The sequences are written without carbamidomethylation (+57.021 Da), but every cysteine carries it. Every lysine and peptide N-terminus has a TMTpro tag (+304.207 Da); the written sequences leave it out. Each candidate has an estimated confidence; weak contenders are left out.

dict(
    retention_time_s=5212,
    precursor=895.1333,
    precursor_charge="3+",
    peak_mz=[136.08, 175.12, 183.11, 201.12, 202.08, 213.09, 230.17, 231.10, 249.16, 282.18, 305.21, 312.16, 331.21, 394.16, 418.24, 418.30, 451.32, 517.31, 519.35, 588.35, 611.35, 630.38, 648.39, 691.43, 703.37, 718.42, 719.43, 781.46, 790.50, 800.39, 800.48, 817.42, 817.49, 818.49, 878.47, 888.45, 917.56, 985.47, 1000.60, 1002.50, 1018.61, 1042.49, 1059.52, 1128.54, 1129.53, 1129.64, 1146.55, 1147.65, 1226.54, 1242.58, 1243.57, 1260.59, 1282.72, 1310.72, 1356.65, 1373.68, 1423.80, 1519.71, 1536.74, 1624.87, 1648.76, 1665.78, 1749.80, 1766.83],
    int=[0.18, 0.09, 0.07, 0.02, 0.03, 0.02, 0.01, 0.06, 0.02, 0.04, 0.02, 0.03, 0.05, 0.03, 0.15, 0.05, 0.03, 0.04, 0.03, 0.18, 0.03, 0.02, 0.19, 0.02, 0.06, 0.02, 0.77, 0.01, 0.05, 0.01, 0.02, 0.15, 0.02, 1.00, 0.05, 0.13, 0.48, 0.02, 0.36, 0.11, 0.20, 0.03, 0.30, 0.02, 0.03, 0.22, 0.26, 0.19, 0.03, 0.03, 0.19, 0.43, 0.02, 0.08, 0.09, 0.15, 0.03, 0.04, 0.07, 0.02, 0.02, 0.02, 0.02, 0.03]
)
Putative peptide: LTEAVVTEYLNSGNANDAVSGVR (confident)
Modifications: only the fixed ones
Monoisotopic mass: 2682.3785 Da
Explained intensity: 96%
Bonds covered: 21 of 22
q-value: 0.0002
Order not fixed by the main ion series: G21-V22
Ion assignments:
818.49  b5
719.43  b4
917.56  b6
1260.59  y13
1000.60  b7-H2O
1059.52  y11
1146.55  y12
1129.64  b8-H2O
1018.61  b7
1243.57  y13-NH3
1147.65  b8
648.39  b3
588.35  y6
136.08  imm(Y)
1373.68  y14
817.42  y8
418.24  y4
888.45  y9
1002.50  y10
175.12  y1
1356.65  y14-NH3
1310.72  b9
1536.74  y15
183.11  int(VT-H2O)
231.10  int(TE)
703.37  y7
418.30  b1
331.21  y3
790.50  a5
517.31  y5
1519.71  y15-NH3
1129.53  y12-NH3
1042.49  y11-NH3
1423.80  b10
202.08  int(NS)
394.16  int(TEY)
519.35  b2
1766.83  y17
1242.58  y13-H2O
213.09  int(TE-H2O)
1665.78  y16
691.43  a4
630.38  b3-H2O
1624.87  b12
985.47  y10-NH3
1749.80  y17-NH3
1648.76  y16-NH3
201.12  int(VT)
1282.72  a9
800.48  b5-H2O
1128.54  y12-H2O
305.21  whole tag
800.39  y8-NH3

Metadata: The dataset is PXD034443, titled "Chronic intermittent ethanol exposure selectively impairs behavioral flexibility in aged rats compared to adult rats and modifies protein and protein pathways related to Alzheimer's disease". Organism(s): Rattus norvegicus. Recorded for this sample: material: hippocampus; time: young adult (8 weeks old at start); tmt mix: ethanol gavage and water gavage rats; fraction: 24. The digestion used trypsin. The data come from Q Exactive HF.